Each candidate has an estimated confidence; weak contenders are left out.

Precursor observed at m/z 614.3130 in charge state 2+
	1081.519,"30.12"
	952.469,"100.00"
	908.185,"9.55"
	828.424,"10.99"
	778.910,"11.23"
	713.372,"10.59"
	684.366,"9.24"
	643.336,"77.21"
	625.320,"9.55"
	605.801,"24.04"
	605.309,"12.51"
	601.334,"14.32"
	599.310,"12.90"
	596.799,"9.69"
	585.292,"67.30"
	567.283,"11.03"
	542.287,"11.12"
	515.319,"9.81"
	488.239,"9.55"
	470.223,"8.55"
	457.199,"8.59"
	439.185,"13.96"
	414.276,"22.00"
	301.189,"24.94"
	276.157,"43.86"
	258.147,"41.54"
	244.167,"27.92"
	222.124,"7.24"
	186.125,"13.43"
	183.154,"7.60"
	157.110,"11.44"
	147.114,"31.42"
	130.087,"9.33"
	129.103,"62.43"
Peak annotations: 129.103 y1-H2O, 130.087 y1-NH3, 147.114 y1, 258.147 y2-H2O, 276.157 y2, 439.185 internal PPDE, 470.223 y4-H2O, 488.239 y4, 542.287 b4, 567.283 y5-H2O, 585.292 y5, 605.309 p-H2O(2+), 605.801 p-NH3(2+), 625.320 b5-H2O, 643.336 b5, 952.469 b8, 1081.519 b9
Sequence: RWAQTPPDEK
Assignment confidence: firm, 99%
Formula: C54H82N16O17
Calculated mass: 1226.6044 Da
Error: +5.7 ppm
Source protein: Peptide deformylase (def, A0A4P6HFN4)
Position in protein: 162-171
Observed mass: 1226.611 Da

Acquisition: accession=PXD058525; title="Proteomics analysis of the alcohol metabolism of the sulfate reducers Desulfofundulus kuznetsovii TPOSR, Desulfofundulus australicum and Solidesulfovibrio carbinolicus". Experimental condition: material: cells; genotype: wild type; treatment: electron donor: ethanol; dose: 20 mM; medium: sulfate basal medium with cobalt and vitamin B12; time: mid-exponential phase. Digestion of the proteins employed trypsin. The instrument in this experiment was Orbitrap Exploris 480; ions were fragmented by HCD.